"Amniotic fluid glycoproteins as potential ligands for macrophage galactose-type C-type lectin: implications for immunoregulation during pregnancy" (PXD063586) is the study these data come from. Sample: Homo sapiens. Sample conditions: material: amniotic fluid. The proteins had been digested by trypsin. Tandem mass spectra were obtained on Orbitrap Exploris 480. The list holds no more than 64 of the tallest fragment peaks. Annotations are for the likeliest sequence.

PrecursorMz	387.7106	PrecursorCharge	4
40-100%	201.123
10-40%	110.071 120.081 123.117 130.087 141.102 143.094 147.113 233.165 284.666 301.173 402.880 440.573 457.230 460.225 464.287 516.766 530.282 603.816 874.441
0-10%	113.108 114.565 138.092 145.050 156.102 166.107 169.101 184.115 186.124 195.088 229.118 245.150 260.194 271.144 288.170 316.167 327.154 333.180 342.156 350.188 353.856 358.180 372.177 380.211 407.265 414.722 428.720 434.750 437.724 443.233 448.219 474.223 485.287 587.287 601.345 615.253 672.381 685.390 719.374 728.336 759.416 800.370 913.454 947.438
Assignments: 147.113 -> y1 +K, 260.194 -> y2 +L, 407.265 -> y3 +F, 464.287 -> y4 +G, 601.345 -> y5 +H, 301.173 -> y5²⁺, 672.381 -> y6 +A, 759.416 -> y7 +S, 380.211 -> y7²⁺, 874.441 -> y8 +D, 437.724 -> y8²⁺, 530.282 -> y9²⁺ +K[Carbamidomethyl], 353.856 -> y9³⁺, 603.816 -> y10²⁺ +F, 402.880 -> y10³⁺, 440.573 -> y11³⁺ +L, 229.118 -> b2 +DL, 130.087 -> y1-NH3, 428.720 -> y8-H2O²⁺, 195.088 -> internal-HG, 342.156 -> internal-HGF, 448.219 -> internal-FK[Carbamidomethyl]D, 110.071 -> imm H, 120.081 -> imm F
Best candidate: DLLFK[Carbamidomethyl]DSAHGFLK, 90%
Formula: C72H110N18O20 | Monoisotopic mass: 1546.8144 Da | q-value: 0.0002 | Neutral mass: 1546.813 Da | Order taken from the database: D1-L2